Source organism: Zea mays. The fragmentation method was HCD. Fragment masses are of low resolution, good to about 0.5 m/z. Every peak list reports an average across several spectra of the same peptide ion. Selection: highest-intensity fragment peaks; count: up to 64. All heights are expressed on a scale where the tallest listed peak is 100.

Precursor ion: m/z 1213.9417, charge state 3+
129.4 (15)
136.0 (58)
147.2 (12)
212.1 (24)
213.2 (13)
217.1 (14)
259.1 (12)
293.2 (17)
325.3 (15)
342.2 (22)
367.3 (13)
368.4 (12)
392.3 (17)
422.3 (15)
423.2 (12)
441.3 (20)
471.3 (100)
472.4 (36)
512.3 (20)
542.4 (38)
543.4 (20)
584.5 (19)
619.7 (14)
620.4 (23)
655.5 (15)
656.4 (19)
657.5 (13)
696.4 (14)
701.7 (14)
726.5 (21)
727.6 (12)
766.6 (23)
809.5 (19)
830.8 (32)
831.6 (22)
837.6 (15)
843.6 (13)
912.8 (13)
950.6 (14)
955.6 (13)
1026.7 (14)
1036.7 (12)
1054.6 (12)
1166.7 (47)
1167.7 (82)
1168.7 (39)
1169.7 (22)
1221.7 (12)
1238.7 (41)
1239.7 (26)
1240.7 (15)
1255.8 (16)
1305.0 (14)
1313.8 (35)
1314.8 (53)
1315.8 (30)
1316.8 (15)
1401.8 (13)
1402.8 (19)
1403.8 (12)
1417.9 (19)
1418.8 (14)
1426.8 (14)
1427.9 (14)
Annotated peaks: 136.0 [immonium Y], 147.2 [y1], 367.3 [b3], 471.3 [y4], 472.4 [y4 M+1], 542.4 [y5], 655.5 [y6], 701.7 [b13 2+], 726.5 [y7], 727.6 [y7 M+1], 809.5 [b7], 830.8 [b15 2+], 1036.7 [b10-H2O], 1054.6 [b10], 1166.7 [y11], 1167.7 [b11], 1168.7 [b11 M+1], 1221.7 [b12-NH3], 1238.7 [b12], 1239.7 [b12 M+1], 1313.8 [y12], 1401.8 [b13], 1426.8 [y13], 1427.9 [y13 M+1]
Matches:
#1 RPIPTEDGSTIAYEEYIDYIFPDEVALAPNLK - 0.90
Molecular formula: C167H251N37O54
Share of listed intensity explained: 50%
Cleavages seen: 15 of 31